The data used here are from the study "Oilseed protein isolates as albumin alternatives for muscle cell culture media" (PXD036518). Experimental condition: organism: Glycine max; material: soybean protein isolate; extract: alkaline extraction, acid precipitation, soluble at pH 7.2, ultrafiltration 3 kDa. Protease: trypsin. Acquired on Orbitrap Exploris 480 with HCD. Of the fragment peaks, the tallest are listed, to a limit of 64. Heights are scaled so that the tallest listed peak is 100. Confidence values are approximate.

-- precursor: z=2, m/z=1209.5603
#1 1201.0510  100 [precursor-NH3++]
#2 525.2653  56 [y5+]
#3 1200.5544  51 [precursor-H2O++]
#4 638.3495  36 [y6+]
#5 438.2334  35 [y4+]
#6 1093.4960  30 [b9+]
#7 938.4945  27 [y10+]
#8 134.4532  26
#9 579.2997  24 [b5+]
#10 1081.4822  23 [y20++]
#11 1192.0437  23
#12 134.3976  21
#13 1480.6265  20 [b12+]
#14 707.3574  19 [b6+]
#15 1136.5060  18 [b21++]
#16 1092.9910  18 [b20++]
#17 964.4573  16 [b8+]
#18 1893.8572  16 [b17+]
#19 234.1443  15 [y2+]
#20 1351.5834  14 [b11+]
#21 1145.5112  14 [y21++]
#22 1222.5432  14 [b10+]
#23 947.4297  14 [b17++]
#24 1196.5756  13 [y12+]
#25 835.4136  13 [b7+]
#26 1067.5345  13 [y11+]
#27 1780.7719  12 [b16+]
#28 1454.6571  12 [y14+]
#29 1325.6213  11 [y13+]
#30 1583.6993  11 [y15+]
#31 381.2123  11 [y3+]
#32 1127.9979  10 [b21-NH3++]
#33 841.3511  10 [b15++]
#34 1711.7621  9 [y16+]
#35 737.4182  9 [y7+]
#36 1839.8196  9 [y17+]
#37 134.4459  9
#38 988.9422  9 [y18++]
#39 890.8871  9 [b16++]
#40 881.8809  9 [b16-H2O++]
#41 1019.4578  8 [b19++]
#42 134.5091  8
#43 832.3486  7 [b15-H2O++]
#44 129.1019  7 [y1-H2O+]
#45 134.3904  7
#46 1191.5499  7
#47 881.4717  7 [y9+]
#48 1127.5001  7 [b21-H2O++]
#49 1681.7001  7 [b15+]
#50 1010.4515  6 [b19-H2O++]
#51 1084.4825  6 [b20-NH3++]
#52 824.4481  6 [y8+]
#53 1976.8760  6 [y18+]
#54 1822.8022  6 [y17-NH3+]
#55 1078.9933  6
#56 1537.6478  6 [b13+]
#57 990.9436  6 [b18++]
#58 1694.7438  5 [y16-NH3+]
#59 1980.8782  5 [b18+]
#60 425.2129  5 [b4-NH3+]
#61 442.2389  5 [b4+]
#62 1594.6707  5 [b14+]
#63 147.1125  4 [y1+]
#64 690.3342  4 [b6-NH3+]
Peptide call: KQGQHQQEEEEEGGSVLSGFSK (99%)
Calculated mass: 2417.1095 Da
Cleavages seen: 20 of 21
Source protein: Glycinin G4 (GY4, P02858)
Position in protein: 214-235
Taxon: Glycine max
Observed mass: 2417.106 Da
Stretches of unproven order: G3-Q4